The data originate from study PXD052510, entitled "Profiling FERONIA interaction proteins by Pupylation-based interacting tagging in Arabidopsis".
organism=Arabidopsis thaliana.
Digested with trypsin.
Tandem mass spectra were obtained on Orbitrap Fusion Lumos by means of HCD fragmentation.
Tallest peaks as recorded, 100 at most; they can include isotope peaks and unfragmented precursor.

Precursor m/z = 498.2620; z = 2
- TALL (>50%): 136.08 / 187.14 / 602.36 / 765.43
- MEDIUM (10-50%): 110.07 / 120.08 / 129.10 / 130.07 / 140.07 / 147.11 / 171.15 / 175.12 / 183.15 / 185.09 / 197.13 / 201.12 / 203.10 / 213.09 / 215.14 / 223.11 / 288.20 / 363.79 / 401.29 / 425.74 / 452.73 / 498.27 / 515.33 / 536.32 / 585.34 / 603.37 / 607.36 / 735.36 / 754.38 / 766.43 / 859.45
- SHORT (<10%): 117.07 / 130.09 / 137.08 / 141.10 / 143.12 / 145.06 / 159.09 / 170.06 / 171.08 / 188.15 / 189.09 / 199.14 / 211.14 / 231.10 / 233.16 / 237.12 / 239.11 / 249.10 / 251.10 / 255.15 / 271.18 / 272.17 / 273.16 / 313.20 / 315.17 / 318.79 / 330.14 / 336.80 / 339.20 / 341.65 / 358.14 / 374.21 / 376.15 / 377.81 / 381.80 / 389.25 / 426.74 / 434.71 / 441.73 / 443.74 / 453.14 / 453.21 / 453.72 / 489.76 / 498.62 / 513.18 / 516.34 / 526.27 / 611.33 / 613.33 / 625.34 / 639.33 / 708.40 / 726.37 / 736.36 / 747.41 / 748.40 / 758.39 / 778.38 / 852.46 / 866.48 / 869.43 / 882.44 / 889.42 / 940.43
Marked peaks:
136.08	immonium Y
602.36	y5+
765.43	y6+
175.12	y1+
515.33	y4+
288.20	y2+
766.43	y6+ isotope
603.37	y5+ isotope
401.29	y3+
213.09	b2-H2O+
203.10	a2+
585.34	y5-NH3+
866.48	y7+
137.08	immonium Y isotope
516.34	y4+ isotope
748.40	y6-NH3+
376.15	b3-H2O+
747.41	y6-H2O+
315.17	int(SNI)
231.10	b2+
271.18	y2-NH3+
374.21	y6-H2O++
Best hit: ETYSNIIR
Reliability: very high
Theoretical neutral mass: 994.5084 Da
Intensity explained: 39%
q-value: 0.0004
Observed mass: 994.509 Da